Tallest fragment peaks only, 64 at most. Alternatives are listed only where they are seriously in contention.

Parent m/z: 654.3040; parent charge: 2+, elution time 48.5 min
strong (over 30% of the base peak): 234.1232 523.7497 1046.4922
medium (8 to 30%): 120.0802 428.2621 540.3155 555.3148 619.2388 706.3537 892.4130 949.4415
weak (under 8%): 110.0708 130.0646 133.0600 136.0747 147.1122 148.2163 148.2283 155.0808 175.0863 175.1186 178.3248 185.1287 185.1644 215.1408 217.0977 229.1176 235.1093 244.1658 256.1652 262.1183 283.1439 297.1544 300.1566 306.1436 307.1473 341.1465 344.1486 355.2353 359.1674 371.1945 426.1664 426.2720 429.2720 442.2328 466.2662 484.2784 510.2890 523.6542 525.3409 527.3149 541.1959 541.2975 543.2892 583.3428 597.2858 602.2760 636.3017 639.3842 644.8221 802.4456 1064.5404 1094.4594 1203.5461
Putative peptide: NFPGGEYDPVGR
How sure: very high, 99%
Chemical formula: C58H82N16O19 | Error: -0.6 ppm | Intensity explained: 68% | Neutral mass: 1306.593 Da | Residues the ladder does not order: G5-E6, P9-G11
Labelled peaks: y1 at 175.12 | y4 at 428.26 | y5 at 543.29 | y6 at 706.35 | y8 at 892.41 | y9 at 949.44 | y10 at 1046.49 | y10^2 at 523.75 | y11^2 at 597.29 | b2 at 262.12 | b3 at 359.17 | a2 at 234.12 | PG internal at 155.08 | PGGE internal at 341.15 | PGGEYD internal at 619.24 | imm. F at 120.08 | imm. Y at 136.07

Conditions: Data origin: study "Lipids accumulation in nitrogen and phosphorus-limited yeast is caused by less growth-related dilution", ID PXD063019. Organisms in this study: Yarrowia lipolytica and Rhodotorula toruloides. Recorded for this sample: strain: IFO0880; material: cells; method: label-free data-dependent acquisition, Orbitrap Fusion Lumos. Enzyme used for proteolysis: trypsin. Which fragmentation method? HCD.